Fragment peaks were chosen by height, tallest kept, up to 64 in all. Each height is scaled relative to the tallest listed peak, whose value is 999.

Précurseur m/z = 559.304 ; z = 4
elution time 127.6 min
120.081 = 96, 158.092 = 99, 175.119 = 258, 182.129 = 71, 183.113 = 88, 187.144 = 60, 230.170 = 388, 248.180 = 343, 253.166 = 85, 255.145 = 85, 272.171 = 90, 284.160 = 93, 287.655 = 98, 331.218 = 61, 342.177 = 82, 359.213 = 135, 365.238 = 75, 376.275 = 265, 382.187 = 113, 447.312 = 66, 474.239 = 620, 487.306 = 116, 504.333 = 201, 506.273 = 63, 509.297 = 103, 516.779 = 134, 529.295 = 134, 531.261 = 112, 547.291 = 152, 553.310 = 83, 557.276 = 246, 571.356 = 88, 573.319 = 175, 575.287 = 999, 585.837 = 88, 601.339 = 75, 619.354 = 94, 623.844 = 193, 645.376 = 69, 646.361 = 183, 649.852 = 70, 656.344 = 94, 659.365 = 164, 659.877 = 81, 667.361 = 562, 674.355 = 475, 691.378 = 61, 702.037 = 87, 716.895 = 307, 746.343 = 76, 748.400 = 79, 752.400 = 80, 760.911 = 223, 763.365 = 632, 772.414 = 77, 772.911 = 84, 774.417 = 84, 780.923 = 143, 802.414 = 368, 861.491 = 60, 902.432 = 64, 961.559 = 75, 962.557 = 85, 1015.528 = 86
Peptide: [TMT6plex]-EDTVQVSTLLRPPHC[Carbamidomethyl]PR
Estimated confidence: very high
Molecular formula: C93[13C]4H161N28[15N]O29S
Explained intensity: 65%
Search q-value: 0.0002
Taxon: Homo sapiens
Precursor neutral mass: 2233.187 Da
Residues the ladder does not order: L10-R11, P12-C15
Annotated peaks: 158.092 -> y(1)-NH3 | 175.119 -> y(1) | 230.170 -> whole tag | 255.145 -> y(2)-NH3 | 272.171 -> y(2) | 331.218 -> a(1) | 359.213 -> b(1) | 382.187 -> y(6)²⁺ | 474.239 -> b(2) | 516.779 -> y(8)²⁺ | 547.291 -> a(3) | 557.276 -> b(3)-H2O | 573.319 -> y(9)²⁺ | 575.287 -> b(3) | 623.844 -> y(10)²⁺ | 646.361 -> a(4) | 656.344 -> b(4)-H2O | 667.361 -> y(11)²⁺ | 674.355 -> b(4) | 716.895 -> y(12)²⁺ | 746.343 -> y(6)-NH3 | 763.365 -> y(6) | 772.414 -> y(13)-NH3²⁺ | 772.911 -> y(13)-NH3²⁺ M+1 | 774.417 -> a(5) | 780.923 -> y(13)²⁺ | 802.414 -> b(5) | 902.432 -> y(7)-NH3 | 1015.528 -> y(8)-NH3

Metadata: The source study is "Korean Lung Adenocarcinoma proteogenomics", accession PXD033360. Sample source (organism): Homo sapiens. Sample conditions: material: lung tissue; clinical group: never-smoker lung adenocarcinoma without EGFR or ALK alteration; extract: tryptic peptides, high-pH reversed-phase fraction, global proteome; fraction: 17. Proteins were digested with trypsin. MS2 spectra: HCD, acquired on Q Exactive.